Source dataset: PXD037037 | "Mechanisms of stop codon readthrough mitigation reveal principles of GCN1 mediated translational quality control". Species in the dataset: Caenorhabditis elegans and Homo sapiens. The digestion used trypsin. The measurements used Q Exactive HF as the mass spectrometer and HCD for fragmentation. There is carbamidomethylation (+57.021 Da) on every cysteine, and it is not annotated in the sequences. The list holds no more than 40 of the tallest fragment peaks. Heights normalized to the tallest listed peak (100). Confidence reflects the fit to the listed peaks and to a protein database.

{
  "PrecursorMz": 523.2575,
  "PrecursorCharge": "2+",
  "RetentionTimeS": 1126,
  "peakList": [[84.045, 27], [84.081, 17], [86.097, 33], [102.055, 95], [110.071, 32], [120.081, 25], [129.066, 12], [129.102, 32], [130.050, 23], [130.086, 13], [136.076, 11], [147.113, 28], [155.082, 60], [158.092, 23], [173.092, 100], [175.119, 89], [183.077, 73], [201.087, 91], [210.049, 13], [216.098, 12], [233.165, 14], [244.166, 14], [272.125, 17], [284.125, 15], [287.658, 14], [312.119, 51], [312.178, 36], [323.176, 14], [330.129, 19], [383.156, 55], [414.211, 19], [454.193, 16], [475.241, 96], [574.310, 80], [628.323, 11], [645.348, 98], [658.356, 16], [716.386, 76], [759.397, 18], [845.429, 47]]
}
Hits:
#1 EAEAAVYHR, 99%
Mods: none; Monoisotopic mass: 1044.4989 Da; Error: +1.5 ppm; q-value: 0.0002; Residues the ladder does not order: E1-A2
Assigned peaks: 84.045 E-H2O immonium; 102.055 a1; 110.071 H immonium; 136.076 Y immonium; 158.092 y1-NH3; 173.092 a2; 175.119 y1; 183.077 b2-H2O; 201.087 b2; 272.125 internal-AEA; 287.658 y4(2+); 312.119 b3-H2O; 312.178 y2; 323.176 y5(2+); 330.129 b3; 383.156 b4-H2O; 414.211 y7-H2O(2+); 454.193 b5-H2O; 475.241 y3; 574.310 y4; 628.323 y5-NH3; 645.348 y5; 716.386 y6; 845.429 y7